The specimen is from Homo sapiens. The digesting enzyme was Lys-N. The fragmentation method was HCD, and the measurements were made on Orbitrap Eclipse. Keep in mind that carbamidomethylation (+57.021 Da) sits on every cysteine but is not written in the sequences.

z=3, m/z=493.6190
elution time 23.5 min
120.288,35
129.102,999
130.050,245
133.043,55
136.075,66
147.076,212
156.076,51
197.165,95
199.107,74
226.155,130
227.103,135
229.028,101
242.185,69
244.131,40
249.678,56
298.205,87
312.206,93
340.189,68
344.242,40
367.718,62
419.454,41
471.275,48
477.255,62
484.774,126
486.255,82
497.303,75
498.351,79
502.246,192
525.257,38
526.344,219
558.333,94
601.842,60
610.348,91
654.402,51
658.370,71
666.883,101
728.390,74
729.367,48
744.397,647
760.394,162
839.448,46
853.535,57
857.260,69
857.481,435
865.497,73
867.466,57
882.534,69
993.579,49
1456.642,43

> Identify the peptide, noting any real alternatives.
KRGLAPQNKPELQ, probability 0.99

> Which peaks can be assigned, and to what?
mz,ion
130.050,y1-17
147.076,y1
312.206,b6^2+
367.718,b7-17^2+
477.255,y8^2+
486.255,y4
497.303,b9^2+
498.351,a5
526.344,b5
601.842,b11-17^2+
610.348,b11^2+
658.370,b12-17^2+
666.883,b12^2+
728.390,y6
865.497,b8
993.579,b9

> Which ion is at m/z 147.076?
Peak at m/z 147.076, assigned y1: the last residue (Q), charge 1+.

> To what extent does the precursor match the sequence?
The calculated value is m/z 493.6194, and the resulting error is -0.9 ppm.